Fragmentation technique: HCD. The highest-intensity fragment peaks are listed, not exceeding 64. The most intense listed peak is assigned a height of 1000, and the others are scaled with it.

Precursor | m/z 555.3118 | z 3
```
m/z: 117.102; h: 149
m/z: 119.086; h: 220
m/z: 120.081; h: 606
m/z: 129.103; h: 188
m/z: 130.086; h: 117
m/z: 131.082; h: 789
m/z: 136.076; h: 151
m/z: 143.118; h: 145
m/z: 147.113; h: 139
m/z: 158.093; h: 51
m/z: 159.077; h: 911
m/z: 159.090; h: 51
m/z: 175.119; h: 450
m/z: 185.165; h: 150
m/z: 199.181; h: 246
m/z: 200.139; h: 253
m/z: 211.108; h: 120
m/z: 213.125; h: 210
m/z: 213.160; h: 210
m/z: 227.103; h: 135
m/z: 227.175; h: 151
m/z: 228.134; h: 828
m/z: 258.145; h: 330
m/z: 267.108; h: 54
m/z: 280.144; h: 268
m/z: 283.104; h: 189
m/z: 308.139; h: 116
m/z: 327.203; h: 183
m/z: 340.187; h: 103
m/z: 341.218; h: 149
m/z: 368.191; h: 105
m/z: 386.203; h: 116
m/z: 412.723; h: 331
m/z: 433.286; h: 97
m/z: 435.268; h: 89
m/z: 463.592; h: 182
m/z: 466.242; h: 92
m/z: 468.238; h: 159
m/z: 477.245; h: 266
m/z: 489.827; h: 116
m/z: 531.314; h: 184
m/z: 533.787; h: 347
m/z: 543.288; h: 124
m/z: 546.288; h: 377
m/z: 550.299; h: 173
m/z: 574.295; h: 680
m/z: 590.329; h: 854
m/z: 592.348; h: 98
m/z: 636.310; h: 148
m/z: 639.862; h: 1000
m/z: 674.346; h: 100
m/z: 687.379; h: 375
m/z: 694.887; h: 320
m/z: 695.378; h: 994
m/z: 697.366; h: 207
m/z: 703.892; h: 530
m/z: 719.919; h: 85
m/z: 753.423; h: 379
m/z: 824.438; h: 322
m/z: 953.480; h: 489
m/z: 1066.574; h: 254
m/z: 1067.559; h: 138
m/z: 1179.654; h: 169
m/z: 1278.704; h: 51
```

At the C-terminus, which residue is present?
R, arginine.

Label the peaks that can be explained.
- 131.082: a2+
- 158.093: y1-NH3+
- 159.077: b2+
- 175.119: y1+
- 185.165: internal-VL-CO
- 199.181: internal-LI-CO
- 200.139: internal-VQ-CO
- 213.160: internal-VL
- 227.175: internal-LI
- 228.134: internal-VQ
- 258.145: b3+
- 267.108: internal-EH
- 327.203: internal-VQV
- 341.218: internal-QVL
- 368.191: b4-H2O+
- 386.203: b4+
- 412.723: y7++
- 477.245: y8++
- 533.787: y9++
- 574.295: y5+
- 590.329: y10++
- 639.862: y11++
- 687.379: y6+
- 694.887: y12-H2O++
- 695.378: y12-NH3++
- 703.892: y12++
- 753.423: y13++
- 824.438: y7+
- 953.480: y8+
- 1066.574: y9+
- 1179.654: y10+

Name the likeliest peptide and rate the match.
SAVQVLIEHIGNLDR
Confidence: 0.99

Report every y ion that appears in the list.
y1, y5, y6, y7, y8, y9, y10, y11, y12 and y13.